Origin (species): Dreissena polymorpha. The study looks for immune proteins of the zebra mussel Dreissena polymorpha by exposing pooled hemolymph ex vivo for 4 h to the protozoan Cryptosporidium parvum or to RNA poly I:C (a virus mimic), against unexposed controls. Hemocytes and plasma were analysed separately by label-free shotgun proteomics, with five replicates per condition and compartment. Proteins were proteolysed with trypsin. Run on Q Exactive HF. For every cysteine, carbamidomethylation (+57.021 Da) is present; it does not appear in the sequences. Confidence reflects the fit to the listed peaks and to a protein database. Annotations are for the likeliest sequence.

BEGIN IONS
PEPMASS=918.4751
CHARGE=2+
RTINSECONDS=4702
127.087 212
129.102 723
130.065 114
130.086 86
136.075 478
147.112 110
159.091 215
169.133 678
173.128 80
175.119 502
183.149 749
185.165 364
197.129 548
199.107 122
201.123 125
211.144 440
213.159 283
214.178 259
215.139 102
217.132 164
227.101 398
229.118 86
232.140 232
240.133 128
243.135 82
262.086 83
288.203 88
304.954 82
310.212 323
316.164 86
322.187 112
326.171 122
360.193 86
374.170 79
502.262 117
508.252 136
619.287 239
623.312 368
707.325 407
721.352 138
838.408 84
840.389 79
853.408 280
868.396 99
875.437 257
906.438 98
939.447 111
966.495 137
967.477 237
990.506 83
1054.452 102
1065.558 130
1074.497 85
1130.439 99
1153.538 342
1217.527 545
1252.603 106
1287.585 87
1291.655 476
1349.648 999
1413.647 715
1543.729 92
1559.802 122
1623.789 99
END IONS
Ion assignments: 175.119 is y1; 232.140 is y2; 508.252 is y4; 721.352 is y6; 868.396 is y7; 1054.452 is y9; 1217.527 is y10; 1413.647 is y12; 707.325 is y12++; 1623.789 is y14; 213.159 is b2; 310.212 is b3; 875.437 is y8-CH4SO; 1349.648 is y12-CH4SO; 853.408 is y15-NH3++; 185.165 is a2; 360.193 is internal PVY; 136.075 is Y immonium
Proposed sequence: IVPIPVYDAM(ox)NVFEGR (0.99)
PTMs: oxidation on M10
Elemental formula: C84H130N20O24S
Calculated mass: 1834.9288 Da
Precursor mass error: +3.8 ppm
Bond coverage: 10 of 15
Organism: Dreissena polymorpha
Observed mass: 1834.936 Da
Residues the ladder does not order: I1-V2, P5-V6, D8-A9, N11-V12, F13-E14